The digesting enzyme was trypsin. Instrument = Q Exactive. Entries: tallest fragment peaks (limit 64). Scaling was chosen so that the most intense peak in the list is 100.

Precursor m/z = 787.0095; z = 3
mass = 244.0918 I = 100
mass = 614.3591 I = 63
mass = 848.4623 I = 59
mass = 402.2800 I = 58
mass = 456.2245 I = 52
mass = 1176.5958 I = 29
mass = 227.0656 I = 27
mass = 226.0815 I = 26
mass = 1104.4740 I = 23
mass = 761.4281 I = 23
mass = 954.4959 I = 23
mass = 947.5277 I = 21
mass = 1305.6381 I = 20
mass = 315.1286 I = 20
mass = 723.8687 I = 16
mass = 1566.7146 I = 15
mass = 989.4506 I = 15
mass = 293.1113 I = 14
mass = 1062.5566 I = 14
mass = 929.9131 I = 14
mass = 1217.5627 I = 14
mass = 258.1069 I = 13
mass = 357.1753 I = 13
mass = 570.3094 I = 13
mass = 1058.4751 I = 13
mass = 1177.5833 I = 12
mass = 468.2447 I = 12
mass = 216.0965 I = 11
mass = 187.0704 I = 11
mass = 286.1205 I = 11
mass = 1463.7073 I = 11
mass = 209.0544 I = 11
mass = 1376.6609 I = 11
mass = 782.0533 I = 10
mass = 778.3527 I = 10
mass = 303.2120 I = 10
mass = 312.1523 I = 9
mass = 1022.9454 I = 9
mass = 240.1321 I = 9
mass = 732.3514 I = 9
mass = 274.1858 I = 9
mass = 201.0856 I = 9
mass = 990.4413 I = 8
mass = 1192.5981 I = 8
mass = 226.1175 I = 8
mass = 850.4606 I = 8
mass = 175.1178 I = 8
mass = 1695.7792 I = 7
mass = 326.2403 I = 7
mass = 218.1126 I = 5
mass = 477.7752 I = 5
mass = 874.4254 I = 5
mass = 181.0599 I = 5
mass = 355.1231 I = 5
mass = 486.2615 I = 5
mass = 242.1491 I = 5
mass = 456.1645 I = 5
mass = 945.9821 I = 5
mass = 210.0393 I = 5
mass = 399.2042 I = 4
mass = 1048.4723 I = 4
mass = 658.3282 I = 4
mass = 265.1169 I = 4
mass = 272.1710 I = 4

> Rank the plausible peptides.
DQAGEYECSAENDVSFPDVRK
Confidence: 0.99
Lower-ranked matches: none

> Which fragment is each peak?
187.0704: int(GE)
201.0856: int(AE)
216.0965: a2
226.0815: b2-H2O
227.0656: b2-NH3
244.0918: b2
258.1069: int(AGE)
265.1169: int(EY-CO)
293.1113: int(EY)
303.2120: y2
312.1523: int(PDV)
315.1286: b3
355.1231: b4-NH3
402.2800: y3
614.3591: y5
732.3514: y13^2+
761.4281: y6
848.4623: y7
929.9131: y16^2+
947.5277: y8
1022.9454: y18^2+
1062.5566: y9
1176.5958: y10
1305.6381: y11
1463.7073: y13
1566.7146: y14

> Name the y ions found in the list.
y2, y3, y5, y6, y7, y8, y9, y10, y11, y13, y14, y16 and y18.

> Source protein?
Neuronal growth regulator 1 (EGK_00881, A0A8J8XL07, Macaca mulatta), residues 196 to 216; number of other genes with the same peptide: 1.